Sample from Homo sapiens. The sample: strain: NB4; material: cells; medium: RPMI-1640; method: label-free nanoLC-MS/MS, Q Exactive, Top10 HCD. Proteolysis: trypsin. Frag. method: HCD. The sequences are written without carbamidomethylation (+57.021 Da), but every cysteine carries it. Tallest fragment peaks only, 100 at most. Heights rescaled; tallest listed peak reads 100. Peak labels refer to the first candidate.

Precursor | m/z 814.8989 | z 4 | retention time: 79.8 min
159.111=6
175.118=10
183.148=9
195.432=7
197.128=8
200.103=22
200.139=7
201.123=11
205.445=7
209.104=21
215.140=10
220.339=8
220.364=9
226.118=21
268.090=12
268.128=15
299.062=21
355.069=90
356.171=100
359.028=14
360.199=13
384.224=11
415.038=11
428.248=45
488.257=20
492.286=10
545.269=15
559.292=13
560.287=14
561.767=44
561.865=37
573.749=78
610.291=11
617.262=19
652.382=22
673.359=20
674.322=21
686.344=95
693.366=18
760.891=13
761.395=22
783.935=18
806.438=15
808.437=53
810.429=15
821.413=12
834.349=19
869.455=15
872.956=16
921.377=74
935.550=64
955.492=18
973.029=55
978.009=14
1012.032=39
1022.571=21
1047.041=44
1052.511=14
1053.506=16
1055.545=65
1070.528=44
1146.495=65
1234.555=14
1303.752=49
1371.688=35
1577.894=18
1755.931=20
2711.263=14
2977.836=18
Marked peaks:
175.118,y1
209.104,b2
356.171,b3
360.199,y3
488.257,y4
559.292,y5
573.749,y10²⁺
617.262,y11²⁺
674.322,y6
834.349,y7
872.956,b16-H2O²⁺
921.377,y8
955.492,b17²⁺
1012.032,b18²⁺
1047.041,b19-NH3²⁺
1052.511,b10
1053.506,b10 M+1
1055.545,b19²⁺
1146.495,y10
Candidate: AHFPLGANPFLERPQSFISPQSCDAQGQR isolated at M+1
Estimated confidence: highly likely
Modifications: only the fixed ones; Calculated monoisotopic mass: 3254.5680 Da; Matched intensity: 36%; Organism: Homo sapiens; Measured neutral mass: 3255.566 Da (M+1 peak); Order taken from the database: A1-H2, P4-F10, L11-F17, P20-Q21, G27-Q28